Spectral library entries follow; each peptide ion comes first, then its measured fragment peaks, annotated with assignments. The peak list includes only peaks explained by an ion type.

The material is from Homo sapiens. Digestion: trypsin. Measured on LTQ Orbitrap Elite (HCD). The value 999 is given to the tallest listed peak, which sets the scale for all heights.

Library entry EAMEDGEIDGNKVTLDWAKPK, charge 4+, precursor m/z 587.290
129.103,999 [y1-H2O+]
130.087,117 [y1-NH3+]
147.113,239 [y1+]
159.092,324 [imm(W)]
173.093,363 [a2+]
183.077,172 [b2-H2O+]
201.088,229 [b2+]
226.155,234 [y2-H2O+]
244.166,900 [y2+]
284.087,96 [int(EDG-H2O)]
302.097,267 [int(EDG)]
314.118,294 [b3-H2O+]
330.166,72 [int(TLD)]
372.262,188 [y3+]
376.118,102 [int(MED)]
415.196,111 [int(LDW)]
443.300,228 [y4+]
629.380,259 [y5+]
678.887,130 [y12++]
736.401,231 [y13++]
744.405,236 [y6+]
792.943,118 [y14++]
857.488,119 [y7+]
958.539,299 [y8+]
1057.610,148 [y9+]
Estimated probability: 99%

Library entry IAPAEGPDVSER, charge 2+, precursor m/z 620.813
141.103,865 [int(AP-CO)]
155.082,18 [int(GP)]
157.134,178 [a2+]
158.093,46 [y1-NH3+]
169.098,949 [int(AP)]
173.093,38 [int(AE-CO)]
175.120,258 [y1+]
185.129,123 [b2+]
187.071,15 [int(EG)]
201.087,46 [int(AE)]
213.088,16 [int(PD)]
240.135,38 [int(APA)]
258.110,46 [int(AEG)]
270.109,46 [int(GPD)]
282.182,34 [b3+]
298.140,335 [int(PAE)]
304.161,21 [y2+]
351.676,38 [y6++]
355.161,97 [int(PAEG)]
369.176,43 [int(APAE)]
374.168,19 [y3-NH3+]
380.187,16 [y7++]
391.194,182 [y3+]
452.219,34 [int(PAEGP)]
490.263,498 [y4+]
519.748,48 [y10-H2O++]
528.753,316 [y10++]
564.274,15 [y11++]
567.243,46 [int(PAEGPD)]
588.265,17 [y5-NH3+]
605.289,61 [y5+]
685.319,15 [y6-NH3+]
702.343,356 [y6+]
741.348,15 [y7-H2O+]
742.343,61 [y7-NH3+]
759.364,999 [y7+]
870.397,203 [y8-H2O+]
888.408,908 [y8+]
959.445,826 [y9+]
1038.480,14 [y10-H2O+]
1056.498,363 [y10+]
1127.525,20 [y11+]
Estimated probability: 99%

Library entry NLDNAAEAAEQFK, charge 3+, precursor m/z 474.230
120.081,569 [imm(F)]
129.103,815 [y1-H2O+]
130.087,436 [y1-NH3+]
143.082,264 [int(AA)]
147.113,669 [y1+]
158.093,168 [int(NA-CO)]
173.093,373 [int(AE-CO)]
186.088,190 [int(NA)]
200.140,999 [a2+]
201.088,625 [int(AE)]
228.135,555 [b2+]
230.078,549 [int(DN)]
240.099,389 [int(EQ-H2O)]
258.107,352 [int(EQ)]
272.125,276 [int(AAE)]
276.171,143 [y2-H2O+]
294.182,832 [y2+]
301.115,456 [int(DNA)]
325.152,130 [b3-H2O+]
329.147,438 [int(AEQ)]
343.163,279 [b3+]
404.230,352 [y3-H2O+]
405.215,551 [y3-NH3+]
422.245,318 [y3+]
457.204,361 [b4+]
511.217,473 [b5-NH3+]
528.243,896 [b5+]
533.274,386 [y4-H2O+]
551.284,592 [y4+]
622.322,817 [y5+]
693.359,688 [y6+]
804.391,268 [y7-H2O+]
822.400,351 [y7+]
Estimated probability: 99%

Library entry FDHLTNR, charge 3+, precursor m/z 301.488
120.081,999 [imm(F)]
157.109,18 [y1-H2O+]
158.093,84 [y1-NH3+]
175.120,429 [y1+]
216.098,21 [int(TN)]
223.157,32 [int(HL-CO)]
225.099,150 [int(DH-CO)]
251.151,29 [int(HL)]
253.094,366 [int(DH)]
272.136,61 [y2-NH3+]
289.162,79 [y2+]
311.676,26 [y5-H2O++]
320.680,76 [y5++]
366.179,35 [int(DHL)]
369.190,27 [y6-H2O++]
373.183,31 [y3-NH3+]
378.191,24 [y6++]
390.210,248 [y3+]
400.161,26 [b3+]
485.283,44 [y4-H2O+]
486.272,31 [y4-NH3+]
503.294,323 [y4+]
Estimated probability: 99%

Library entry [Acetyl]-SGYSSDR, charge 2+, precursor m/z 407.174
130.051,43 [b1+]
136.076,999 [imm(Y)]
157.062,25 [int(SS-H2O)]
158.093,97 [y1-NH3+]
169.061,85 [b2-H2O+]
175.072,20 [int(SS)]
175.120,434 [y1+]
193.098,363 [int(GY-CO)]
221.092,29 [int(GY)]
273.120,75 [y2-NH3+]
290.146,35 [y2+]
360.152,34 [y3-NH3+]
377.180,132 [y3+]
446.200,40 [y4-H2O+]
447.186,40 [y4-NH3+]
464.211,730 [y4+]
609.269,22 [y5-H2O+]
627.274,90 [y5+]
684.296,118 [y6+]
Estimated probability: 99%